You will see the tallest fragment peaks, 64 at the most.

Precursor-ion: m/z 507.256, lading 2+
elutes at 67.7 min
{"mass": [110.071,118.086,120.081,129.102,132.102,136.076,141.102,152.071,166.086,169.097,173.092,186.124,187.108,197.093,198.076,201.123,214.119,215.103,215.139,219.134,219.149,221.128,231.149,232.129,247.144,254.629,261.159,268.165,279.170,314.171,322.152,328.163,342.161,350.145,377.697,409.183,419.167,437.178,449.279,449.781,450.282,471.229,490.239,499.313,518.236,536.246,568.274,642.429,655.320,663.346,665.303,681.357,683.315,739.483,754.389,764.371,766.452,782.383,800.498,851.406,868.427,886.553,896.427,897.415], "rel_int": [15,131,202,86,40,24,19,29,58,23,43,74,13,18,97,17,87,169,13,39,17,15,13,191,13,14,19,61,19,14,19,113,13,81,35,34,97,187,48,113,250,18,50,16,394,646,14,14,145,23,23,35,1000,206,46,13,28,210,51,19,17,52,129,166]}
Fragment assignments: 118.086 -> y1, 232.129 -> y2, 350.145 -> b3, 437.178 -> b4, 536.246 -> b5, 683.315 -> b6, 342.161 -> b6²⁺, 782.383 -> b7, 896.427 -> b8, 214.119 -> y2-H2O, 215.103 -> y2-NH3, 314.171 -> y3-NH3, 419.167 -> b4-H2O, 518.236 -> b5-H2O, 665.303 -> b6-H2O, 764.371 -> b7-H2O, 322.152 -> a3, 409.183 -> a4, 655.320 -> a6, 754.389 -> a7, 868.427 -> a8, 169.097 -> internal SV-H2O, 187.108 -> internal SV, 219.149 -> internal VF-CO, 247.144 -> internal VF, 110.071 -> H immonium, 120.081 -> F immonium
Potential peptides: {"[-17.0265]-QTHSVFVNV": "confident"}
Modifications: cyclisation to pyroglutamate on the N-terminus | Calculated monoisotopic mass: 1012.4978 Da | Backbone bonds with an ion: 6 of 8 | Source protein: Ribosome maturation protein SBDS (SBDS, Q9Y3A5) | Position in protein: 52-60 | Residues whose order the peaks leave open: Q1-H3

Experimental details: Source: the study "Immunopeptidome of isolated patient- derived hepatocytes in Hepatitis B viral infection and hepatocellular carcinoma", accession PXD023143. The analysed material came from Homo sapiens. Keep in mind that nobody digested this sample with a protease before measuring it. Spectra were acquired by HCD fragmentation; the instrument was Orbitrap Fusion Lumos.